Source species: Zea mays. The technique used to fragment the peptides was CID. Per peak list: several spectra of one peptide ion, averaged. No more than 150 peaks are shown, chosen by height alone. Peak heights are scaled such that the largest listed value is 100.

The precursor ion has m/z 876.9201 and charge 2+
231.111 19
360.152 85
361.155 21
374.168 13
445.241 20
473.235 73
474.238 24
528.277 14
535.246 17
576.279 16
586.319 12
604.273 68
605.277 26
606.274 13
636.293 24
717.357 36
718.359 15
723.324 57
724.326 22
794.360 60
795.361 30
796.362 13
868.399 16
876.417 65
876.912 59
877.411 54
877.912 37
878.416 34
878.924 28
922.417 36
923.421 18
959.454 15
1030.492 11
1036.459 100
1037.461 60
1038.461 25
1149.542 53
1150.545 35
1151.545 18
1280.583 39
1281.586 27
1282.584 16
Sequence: MVEIMINQASTC[Carbamidomethyl]DLK
Reliability: firm, 99%
PTMs: carbamidomethylation on C12; Molecular formula: C72H125N19O25S3; Backbone bonds with an ion: 10 of 14; Order taken from the database: M1-V2, C12-K15
Ion assignments: 231.111 b2; 360.152 b3; 361.155 b3+i; 374.168 internal EIM; 445.241 a4; 473.235 b4; 474.238 b4+i; 535.246 y4; 576.279 a5; 604.273 b5; 605.277 b5+i; 606.274 b5+2i; 636.293 y5; 717.357 b6; 718.359 b6+i; 723.324 y6; 724.326 y6+i; 794.360 y7; 795.361 y7+i; 796.362 y7+2i; 868.399 prec-NH3^2; 876.912 prec^2; 877.411 prec^2+i; 877.912 prec^2+2i; 878.416 prec^2+3i; 922.417 y8; 923.421 y8+i; 959.454 b8; 1030.492 b9; 1036.459 y9; 1037.461 y9+i; 1038.461 y9+2i; 1149.542 y10; 1150.545 y10+i; 1151.545 y10+2i; 1280.583 y11; 1281.586 y11+i; 1282.584 y11+2i